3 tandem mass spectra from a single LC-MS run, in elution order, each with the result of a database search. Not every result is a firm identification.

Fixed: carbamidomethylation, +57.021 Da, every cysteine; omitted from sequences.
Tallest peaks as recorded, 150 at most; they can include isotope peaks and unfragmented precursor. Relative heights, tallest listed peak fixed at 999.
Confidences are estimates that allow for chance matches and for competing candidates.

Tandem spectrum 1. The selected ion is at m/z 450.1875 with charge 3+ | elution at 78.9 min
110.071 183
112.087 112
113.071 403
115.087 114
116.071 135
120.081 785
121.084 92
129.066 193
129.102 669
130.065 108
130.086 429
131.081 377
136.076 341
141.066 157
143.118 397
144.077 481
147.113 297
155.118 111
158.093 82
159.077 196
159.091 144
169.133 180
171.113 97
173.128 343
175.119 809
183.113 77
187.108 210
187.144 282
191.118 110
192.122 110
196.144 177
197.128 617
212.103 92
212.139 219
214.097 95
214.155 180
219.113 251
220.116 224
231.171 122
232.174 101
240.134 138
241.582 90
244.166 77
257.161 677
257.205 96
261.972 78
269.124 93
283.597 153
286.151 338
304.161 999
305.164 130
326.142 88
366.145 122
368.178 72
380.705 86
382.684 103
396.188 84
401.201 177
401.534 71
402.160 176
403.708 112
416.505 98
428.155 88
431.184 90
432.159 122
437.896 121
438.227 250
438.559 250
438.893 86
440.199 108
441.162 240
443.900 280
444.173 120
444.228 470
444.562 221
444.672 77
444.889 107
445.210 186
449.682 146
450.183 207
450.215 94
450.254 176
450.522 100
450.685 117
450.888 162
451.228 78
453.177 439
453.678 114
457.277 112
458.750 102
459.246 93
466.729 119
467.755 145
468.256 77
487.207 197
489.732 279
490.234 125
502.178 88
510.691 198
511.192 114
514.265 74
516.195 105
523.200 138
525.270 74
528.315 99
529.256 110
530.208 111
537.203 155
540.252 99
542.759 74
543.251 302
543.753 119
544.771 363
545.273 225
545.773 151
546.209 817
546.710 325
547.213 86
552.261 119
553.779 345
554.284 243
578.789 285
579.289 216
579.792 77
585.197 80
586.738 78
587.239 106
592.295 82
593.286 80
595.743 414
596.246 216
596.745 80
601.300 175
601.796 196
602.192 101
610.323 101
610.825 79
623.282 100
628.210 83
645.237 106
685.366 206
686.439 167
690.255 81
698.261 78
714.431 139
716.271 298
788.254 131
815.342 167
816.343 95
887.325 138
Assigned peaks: y1 +R at 175.119, y2 +E at 304.161, y7++ at 453.177, y8++ +D at 510.691, y9++ +A at 546.209, y10++ +V at 595.743, y11+++ +T at 431.184, b2 +GT at 159.077, y1-NH3 at 158.093, y2-H2O at 286.151, y7-H2O++ at 444.173, y8-NH3++ at 502.178, y9-H2O++ at 537.203, y10-H2O++ at 586.738, b2-H2O at 141.066, b3-H2O at 240.134, a2 at 131.081, immonium R-NH3 at 112.087, immonium F at 120.081, immonium F 13C at 121.084, y2 13C at 305.164, y7-H2O++ 13C at 444.672, y7++ 13C at 453.678, y8++ 13C at 511.192, y9++ 13C at 546.710, y9++ 13C2 at 547.213, y10-H2O++ 13C at 587.239, y10++ 13C at 596.246, y10++ 13C2 at 596.745
Putative peptide: GTVADFPGFDER and a calcium ion in place of two protons (+37.947 Da), position not fixed by the fragments [high]

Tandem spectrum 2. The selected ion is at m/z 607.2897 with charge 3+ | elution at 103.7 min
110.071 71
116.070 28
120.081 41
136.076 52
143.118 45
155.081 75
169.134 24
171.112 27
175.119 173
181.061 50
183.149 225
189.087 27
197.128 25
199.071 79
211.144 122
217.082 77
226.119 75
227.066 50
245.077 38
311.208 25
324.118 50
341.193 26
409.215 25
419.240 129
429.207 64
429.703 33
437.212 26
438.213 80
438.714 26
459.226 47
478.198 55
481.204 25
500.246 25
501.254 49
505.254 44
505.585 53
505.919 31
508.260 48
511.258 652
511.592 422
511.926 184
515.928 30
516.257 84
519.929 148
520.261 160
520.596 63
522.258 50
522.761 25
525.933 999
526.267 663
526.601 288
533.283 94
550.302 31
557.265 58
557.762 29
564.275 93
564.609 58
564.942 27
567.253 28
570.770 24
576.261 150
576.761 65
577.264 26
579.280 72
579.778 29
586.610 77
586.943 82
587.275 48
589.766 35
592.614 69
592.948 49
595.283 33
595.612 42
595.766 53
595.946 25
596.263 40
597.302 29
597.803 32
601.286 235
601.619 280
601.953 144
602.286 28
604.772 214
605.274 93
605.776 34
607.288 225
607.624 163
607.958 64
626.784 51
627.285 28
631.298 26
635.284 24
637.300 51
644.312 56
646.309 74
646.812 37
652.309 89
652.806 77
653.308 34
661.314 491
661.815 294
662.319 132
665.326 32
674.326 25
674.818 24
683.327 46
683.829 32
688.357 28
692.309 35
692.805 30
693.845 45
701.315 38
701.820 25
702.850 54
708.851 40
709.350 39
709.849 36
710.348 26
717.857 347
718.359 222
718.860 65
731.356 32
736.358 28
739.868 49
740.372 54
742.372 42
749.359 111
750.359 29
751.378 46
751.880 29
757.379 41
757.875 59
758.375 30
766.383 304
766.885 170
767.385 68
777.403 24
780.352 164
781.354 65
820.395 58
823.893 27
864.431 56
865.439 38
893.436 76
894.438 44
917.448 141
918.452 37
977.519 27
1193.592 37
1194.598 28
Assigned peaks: none made
Putative peptide: no peptide assigned

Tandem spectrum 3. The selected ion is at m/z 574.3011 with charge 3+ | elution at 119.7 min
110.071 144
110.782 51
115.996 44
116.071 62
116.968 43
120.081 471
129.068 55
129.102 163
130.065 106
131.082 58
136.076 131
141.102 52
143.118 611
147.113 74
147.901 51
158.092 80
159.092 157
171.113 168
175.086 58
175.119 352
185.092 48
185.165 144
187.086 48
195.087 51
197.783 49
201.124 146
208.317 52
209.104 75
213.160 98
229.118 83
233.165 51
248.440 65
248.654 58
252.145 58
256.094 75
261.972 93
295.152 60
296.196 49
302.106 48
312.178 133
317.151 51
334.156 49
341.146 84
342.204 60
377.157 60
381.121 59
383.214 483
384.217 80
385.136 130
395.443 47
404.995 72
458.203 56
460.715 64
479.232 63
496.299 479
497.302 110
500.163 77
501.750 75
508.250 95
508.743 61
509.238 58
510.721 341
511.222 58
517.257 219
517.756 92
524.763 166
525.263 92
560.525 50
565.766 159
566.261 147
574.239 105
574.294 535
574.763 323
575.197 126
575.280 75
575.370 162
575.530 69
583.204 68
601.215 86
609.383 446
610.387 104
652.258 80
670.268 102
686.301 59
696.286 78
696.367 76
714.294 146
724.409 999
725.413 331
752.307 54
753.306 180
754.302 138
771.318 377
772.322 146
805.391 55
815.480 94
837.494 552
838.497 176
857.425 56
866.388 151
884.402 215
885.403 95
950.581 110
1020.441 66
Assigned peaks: y1 +R at 175.119, y2 +H at 312.178, y3 +A at 383.214, y4 +I at 496.299, y4++ at 248.654, y5 +I at 609.383, y6 +D at 724.409, y7 +I at 837.494, y8 +I at 950.581, b2 +GL at 171.113, b7 at 670.268, b8 +T at 771.318, b9 +I at 884.402, y1-NH3 at 158.092, y2-NH3 at 295.152, b7-H2O at 652.258, b8-H2O at 753.306, b9-H2O at 866.388, a2 at 143.118, internal-ID-CO at 201.124, internal-AH at 209.104, internal-ID at 229.118, internal-GTD[Dehydrated] at 256.094, internal-IID at 342.204, internal-GTD[Dehydrated]E at 385.136, immonium H at 110.071, y3 13C at 384.217, y4 13C at 497.302, y5 13C at 610.387, y6 13C at 725.413, b8-H2O 13C at 754.302, b8 13C at 772.322, y7 13C at 838.497, b9 13C at 885.403
Putative peptide: GLGTD[Dehydrated]EDTIIDIIAHR [very low] / GLGTDED[Dehydrated]TIIDIIAHR [very low] / GLGT[Dehydrated]DEDTIIDIIAHR [very low] / GLGTDE[Dehydrated]DTIIDIIAHR [very low]
The fragments leave the site open.

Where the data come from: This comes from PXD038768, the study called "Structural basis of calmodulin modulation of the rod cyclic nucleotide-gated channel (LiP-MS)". The specimen is from Bos taurus. Experimental condition: material: rod outer segment membranes. Enzyme: trypsin. Data were collected with HCD fragmentation on Orbitrap Exploris 480.